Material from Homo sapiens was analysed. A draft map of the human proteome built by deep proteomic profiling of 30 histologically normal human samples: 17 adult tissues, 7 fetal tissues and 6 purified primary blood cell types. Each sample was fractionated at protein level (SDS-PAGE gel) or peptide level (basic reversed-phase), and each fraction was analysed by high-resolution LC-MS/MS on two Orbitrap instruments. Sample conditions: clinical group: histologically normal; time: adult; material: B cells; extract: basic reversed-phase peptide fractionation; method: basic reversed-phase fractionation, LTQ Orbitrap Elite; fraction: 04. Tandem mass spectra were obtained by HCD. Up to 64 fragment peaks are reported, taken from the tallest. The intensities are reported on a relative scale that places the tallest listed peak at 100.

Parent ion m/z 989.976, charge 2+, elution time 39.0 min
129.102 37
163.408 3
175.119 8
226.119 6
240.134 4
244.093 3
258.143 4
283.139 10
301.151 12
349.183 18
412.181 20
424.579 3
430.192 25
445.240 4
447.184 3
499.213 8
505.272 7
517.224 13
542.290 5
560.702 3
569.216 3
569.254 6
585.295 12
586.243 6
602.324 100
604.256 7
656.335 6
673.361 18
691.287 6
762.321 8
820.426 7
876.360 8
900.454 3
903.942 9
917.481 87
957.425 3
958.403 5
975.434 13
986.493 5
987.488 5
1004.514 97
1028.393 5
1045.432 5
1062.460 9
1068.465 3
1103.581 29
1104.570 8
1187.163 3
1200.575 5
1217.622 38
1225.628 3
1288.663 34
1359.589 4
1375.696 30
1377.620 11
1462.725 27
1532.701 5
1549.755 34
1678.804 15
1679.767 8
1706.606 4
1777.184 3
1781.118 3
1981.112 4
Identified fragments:
| m/z | ion |
|---|---|
| 175.119 | y1 |
| 349.183 | y3 |
| 505.272 | y5 |
| 602.324 | y6 |
| 673.361 | y7 |
| 820.426 | y8 |
| 917.481 | y9 |
| 1004.514 | y10 |
| 1103.581 | y11 |
| 1217.622 | y12 |
| 1288.663 | y13 |
| 1375.696 | y14 |
| 1462.725 | y15 |
| 1549.755 | y16 |
| 1678.804 | y17 |
| 903.942 | y18^2 |
| 301.151 | b3 |
| 430.192 | b4 |
| 517.224 | b5 |
| 604.256 | b6 |
| 691.287 | b7 |
| 762.321 | b8 |
| 876.360 | b9 |
| 975.434 | b10 |
| 1062.460 | b11 |
| 1377.620 | b14 |
| 585.295 | y6-NH3 |
| 656.335 | y7-NH3 |
| 900.454 | y9-NH3 |
| 987.488 | y10-NH3 |
| 283.139 | b3-H2O |
| 412.181 | b4-H2O |
| 499.213 | b5-H2O |
| 586.243 | b6-H2O |
| 957.425 | b10-H2O |
| 958.403 | b10-NH3 |
| 1045.432 | b11-NH3 |
| 226.119 | internal-APG |
| 240.134 | internal-KE-H2O |
| 258.143 | internal-KE |
Peptide matches: {"GDKESSSANVSPFAPGVSSR": 0.99}
PTMs: none
Molecular formula: C82H131N25O32
Calculated mass: 1977.9392 Da
Backbone bonds with an ion: 16 of 19
Protein match: HEAT repeat-containing protein 5B (HEATR5B, Q9P2D3)
Location: 1113-1132
Protein's organism: Homo sapiens
Precursor neutral mass: 1977.937 Da
Residues the ladder does not order: G1-D2, G16-V17